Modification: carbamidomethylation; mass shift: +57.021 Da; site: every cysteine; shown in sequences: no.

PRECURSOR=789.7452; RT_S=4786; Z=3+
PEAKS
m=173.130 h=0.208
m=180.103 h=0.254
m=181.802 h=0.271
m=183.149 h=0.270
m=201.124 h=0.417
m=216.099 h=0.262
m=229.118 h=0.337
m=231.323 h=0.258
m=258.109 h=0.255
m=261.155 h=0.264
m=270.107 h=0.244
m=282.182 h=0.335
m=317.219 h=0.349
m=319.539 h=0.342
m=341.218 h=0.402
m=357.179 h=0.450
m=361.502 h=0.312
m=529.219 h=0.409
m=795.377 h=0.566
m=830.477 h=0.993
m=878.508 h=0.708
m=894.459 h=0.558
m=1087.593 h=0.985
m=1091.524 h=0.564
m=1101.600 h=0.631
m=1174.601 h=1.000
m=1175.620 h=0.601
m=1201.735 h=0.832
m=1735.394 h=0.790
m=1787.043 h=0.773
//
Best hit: YQDAGLFVISVSGEASQVAQGIK (possible, 60%)
Precursor neutral mass: 2366.214 Da
Ions assigned:
* 1174.601 = y12
* 830.477 = y8
* 1087.593 = y11
* 1175.620 = b11-H2O
* 795.377 = b7
* 357.179 = int(DAGL)
* 317.219 = y3
* 258.109 = int(GEA)

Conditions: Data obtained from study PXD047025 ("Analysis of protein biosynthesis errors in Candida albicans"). The sample material stems from Candida albicans. Digestion was done with trypsin. Acquired on Q Exactive.